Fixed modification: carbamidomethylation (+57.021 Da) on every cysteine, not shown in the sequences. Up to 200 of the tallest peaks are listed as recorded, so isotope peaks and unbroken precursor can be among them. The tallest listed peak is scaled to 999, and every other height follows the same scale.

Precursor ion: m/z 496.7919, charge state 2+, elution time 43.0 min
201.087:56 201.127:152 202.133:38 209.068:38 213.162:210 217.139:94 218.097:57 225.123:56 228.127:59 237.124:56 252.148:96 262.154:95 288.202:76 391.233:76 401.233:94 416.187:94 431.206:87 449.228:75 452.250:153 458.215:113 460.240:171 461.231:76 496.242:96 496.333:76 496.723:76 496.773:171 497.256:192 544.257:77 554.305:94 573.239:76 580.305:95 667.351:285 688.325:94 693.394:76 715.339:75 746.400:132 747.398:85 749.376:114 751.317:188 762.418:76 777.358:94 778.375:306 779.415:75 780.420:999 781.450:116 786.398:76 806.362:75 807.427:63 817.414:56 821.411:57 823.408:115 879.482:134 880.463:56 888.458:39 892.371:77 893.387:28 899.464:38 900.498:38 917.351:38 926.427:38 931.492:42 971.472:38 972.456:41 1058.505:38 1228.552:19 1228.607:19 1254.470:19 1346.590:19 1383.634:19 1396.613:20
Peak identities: y4 452.250, y5 +Q 580.305, y6 +S 667.351, y7 +L 780.420, y8 +V 879.482, b2 +IV 213.162, y2-NH3 201.127, y7-H2O 762.418
Peptide: IVLSQSFAK (99%)
Formula: C46H77N11O13 | Backbone bonds with an ion: 5 of 8 | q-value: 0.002 | Precursor neutral mass: 991.569 Da | Residues the ladder does not order: S6-K9

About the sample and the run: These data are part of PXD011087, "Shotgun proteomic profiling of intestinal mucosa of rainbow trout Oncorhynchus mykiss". The sample material stems from Oncorhynchus mykiss. Conditions of this sample: material: posterior intestinal mucosa; treatment: Yersinia ruckeri biotype 2 (A7959-11) bath exposure; time: 3 days post exposure; extract: FASP tryptic digest. Protein cleavage by trypsin. Data acquired on TripleTOF 5600.